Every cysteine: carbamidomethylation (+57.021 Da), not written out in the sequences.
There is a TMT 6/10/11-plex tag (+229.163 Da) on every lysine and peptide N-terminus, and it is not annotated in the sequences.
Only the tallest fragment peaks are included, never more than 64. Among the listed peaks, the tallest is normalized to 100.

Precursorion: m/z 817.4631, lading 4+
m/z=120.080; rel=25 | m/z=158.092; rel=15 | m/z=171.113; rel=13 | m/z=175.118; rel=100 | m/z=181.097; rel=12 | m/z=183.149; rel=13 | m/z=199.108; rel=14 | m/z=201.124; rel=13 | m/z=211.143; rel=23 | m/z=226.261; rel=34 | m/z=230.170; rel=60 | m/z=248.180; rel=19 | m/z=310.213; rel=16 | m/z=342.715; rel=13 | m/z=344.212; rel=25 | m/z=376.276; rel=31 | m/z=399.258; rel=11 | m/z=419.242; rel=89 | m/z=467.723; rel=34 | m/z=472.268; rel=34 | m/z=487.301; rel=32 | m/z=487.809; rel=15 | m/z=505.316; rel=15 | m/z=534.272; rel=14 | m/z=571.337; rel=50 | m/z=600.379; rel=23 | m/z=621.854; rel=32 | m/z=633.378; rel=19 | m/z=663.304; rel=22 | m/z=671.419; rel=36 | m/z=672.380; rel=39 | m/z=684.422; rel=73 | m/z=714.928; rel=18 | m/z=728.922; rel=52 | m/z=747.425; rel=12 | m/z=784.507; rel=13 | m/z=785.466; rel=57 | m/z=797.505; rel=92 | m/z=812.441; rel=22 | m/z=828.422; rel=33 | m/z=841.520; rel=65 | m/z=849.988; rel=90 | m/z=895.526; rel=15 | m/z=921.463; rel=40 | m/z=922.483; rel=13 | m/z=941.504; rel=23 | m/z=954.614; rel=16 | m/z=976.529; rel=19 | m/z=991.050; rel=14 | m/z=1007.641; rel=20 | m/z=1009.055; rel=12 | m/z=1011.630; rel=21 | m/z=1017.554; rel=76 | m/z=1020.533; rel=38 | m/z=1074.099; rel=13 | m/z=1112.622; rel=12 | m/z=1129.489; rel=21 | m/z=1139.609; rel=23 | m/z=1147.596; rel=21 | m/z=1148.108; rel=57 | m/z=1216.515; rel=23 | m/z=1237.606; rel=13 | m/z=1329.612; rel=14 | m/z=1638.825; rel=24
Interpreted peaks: y1 +R 175.118, y5 487.301, y6 +L 600.379, y7 +A 671.419, y8 +L 784.507, y9 +G 841.520, y10 +I 954.614, y11 +G 1011.630, b8++ 621.854, b9++ +T 672.380, b10++ +I 728.922, b11++ +I 785.466, b12++ +E 849.988, y1-NH3 158.092, y14-H2O++ 633.378, b19-H2O++ 1148.108, cleaved tag 230.170
Interpretation: DGTLKPGDTIIEPTSGNTGIGLALAAAVR - 0.90
Molecular formula: C137[13C]8H246N36[15N]2O46
Error: -1.7 ppm
Intensity explained: 37%
Bond coverage: 13 of 28
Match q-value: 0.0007
Source protein: Cystathionine beta-synthase (CBS, P35520)
Observed mass: 3265.823 Da
Order taken from the database: D1-D8, P13-T18, A25-V28

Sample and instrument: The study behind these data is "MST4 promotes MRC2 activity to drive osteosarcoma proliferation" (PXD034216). The sample was obtained from Homo sapiens. Sample details: strain: SaOS-2; material: osteosarcoma cells; tmt mix: MST4 overexpression and empty vector control, three replicates each. The digesting enzyme was trypsin. How were the spectra acquired? On Orbitrap Fusion, using HCD.